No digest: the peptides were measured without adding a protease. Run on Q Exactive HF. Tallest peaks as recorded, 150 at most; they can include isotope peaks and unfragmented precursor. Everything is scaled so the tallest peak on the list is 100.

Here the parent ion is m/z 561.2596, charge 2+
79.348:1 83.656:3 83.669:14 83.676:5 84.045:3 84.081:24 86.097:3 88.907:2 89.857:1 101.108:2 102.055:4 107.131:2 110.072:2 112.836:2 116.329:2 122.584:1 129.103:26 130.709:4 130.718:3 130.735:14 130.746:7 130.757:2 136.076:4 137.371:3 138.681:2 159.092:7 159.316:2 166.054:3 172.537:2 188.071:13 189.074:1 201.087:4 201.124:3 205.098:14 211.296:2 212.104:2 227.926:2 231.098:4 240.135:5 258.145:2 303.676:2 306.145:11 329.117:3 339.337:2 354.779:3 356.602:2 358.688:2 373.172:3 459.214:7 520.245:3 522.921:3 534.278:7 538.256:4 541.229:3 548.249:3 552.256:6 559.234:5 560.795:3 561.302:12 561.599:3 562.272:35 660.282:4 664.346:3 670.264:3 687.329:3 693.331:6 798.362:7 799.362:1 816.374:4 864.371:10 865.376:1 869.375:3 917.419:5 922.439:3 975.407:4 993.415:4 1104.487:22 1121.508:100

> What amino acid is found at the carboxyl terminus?
W, tryptophan.

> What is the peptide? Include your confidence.
KEDGEKETW
Confidence: 0.99

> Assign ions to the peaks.
205.098 is y1, 306.145 is y2, 864.371 is y7, 993.415 is y8, 258.145 is b2, 373.172 is b3, 559.234 is b5, 687.329 is b6, 816.374 is b7, 917.419 is b8, 459.214 is b8²⁺, 975.407 is y8-H2O, 240.135 is b2-H2O, 541.229 is b5-H2O, 798.362 is b7-H2O, 101.108 is a1, 552.256 is p-H2O²⁺, 1121.508 is p, 84.045 is Imm-E-H2O, 84.081 is Imm-K-NH3, 102.055 is Imm-E, 159.092 is Imm-W, 799.362 is b7-H2O isotope, 865.376 is y7 isotope

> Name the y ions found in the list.
y1, y2, y7 and y8.

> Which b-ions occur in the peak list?
b2, b3, b5, b6, b7 and b8.

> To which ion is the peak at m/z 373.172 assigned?
m/z 373.172 is b3: the first 3 residues (KED), charge 1+.

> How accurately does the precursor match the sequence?
Against the calculated m/z of 561.2591, the error is +0.9 ppm.